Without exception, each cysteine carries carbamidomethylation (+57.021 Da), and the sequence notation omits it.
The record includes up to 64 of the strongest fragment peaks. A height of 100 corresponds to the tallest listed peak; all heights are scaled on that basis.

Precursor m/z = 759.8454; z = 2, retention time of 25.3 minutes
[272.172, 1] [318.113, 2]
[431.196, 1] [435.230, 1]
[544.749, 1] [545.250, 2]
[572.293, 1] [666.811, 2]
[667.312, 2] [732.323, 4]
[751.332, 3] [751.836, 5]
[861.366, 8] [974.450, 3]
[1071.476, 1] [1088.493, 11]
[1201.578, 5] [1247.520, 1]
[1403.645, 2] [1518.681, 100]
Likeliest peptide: DAMINIECHYPR [near certain, 99%]
Precursor mass error: +0.5 ppm; Observed mass: 1517.676 Da; Stretches of unproven order: P11-R12
Annotated peaks: 272.17: y2, 318.11: b3, 431.20: b4, 435.23: y3, 544.75: y8++, 545.25: y8++ isotope, 572.29: y4, 666.81: y10++, 667.31: y10++ isotope, 732.32: y5, 751.33: p-NH3++, 751.84: p-NH3++ isotope, 861.37: y6, 974.45: y7, 1071.48: y8-NH3, 1088.49: y8, 1201.58: y9, 1247.52: b10, 1403.65: y11, 1518.68: p

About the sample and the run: Recorded for this sample: organism: Oncorhynchus mykiss. Protein digestion was performed with trypsin. Acquisition instrument: timsTOF Pro.